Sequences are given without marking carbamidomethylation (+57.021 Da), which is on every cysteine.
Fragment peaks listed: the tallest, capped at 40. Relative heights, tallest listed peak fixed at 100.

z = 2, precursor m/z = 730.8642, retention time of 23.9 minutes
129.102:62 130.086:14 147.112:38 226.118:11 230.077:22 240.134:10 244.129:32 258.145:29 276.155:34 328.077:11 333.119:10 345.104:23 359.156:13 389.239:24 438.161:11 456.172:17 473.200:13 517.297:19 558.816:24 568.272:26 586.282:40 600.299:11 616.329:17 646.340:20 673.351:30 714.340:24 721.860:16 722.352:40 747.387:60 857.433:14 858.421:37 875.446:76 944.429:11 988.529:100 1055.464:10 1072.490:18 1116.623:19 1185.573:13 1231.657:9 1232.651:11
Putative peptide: DNDKLQTEQIEK - confident
Modified residues: none
Formula: C60H101N17O25
Explained intensity: 95%
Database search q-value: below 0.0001
Precursor neutral mass: 1459.714 Da
Residues the ladder does not order: none
Ion assignments: 988.529 -> y(8); 875.446 -> y(7); 129.102 -> y(1)-H2O; 747.387 -> y(6); 722.352 -> p-NH3 2+; 586.282 -> b(5); 147.112 -> y(1); 858.421 -> y(7)-NH3; 276.155 -> y(2); 244.129 -> int. DK; 673.351 -> y(11) 2+; 258.145 -> y(2)-H2O; 568.272 -> b(5)-H2O; 714.340 -> b(6); 558.816 -> y(9) 2+; 389.239 -> y(3); 345.104 -> b(3); 230.077 -> b(2); 646.340 -> y(5); 517.297 -> y(4); 1116.623 -> y(9); 1072.490 -> b(9); 456.172 -> b(4)-NH3; 616.329 -> y(10) 2+; 721.860 -> p-H2O 2+; 130.086 -> y(1)-NH3; 857.433 -> y(7)-H2O; 359.156 -> int. QTE; 1185.573 -> b(10); 473.200 -> b(4); 944.429 -> b(8); 328.077 -> b(3)-NH3; 1232.651 -> y(10) iso1; 1055.464 -> b(9)-NH3; 1231.657 -> y(10)

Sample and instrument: In terms of species, the sample is from Prevotella intermedia ATCC 25611 = DSM 20706. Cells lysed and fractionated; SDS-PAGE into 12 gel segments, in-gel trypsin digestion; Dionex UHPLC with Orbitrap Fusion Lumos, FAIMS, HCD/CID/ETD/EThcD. Protease used: trypsin. For these measurements the instrument was Orbitrap Fusion Lumos.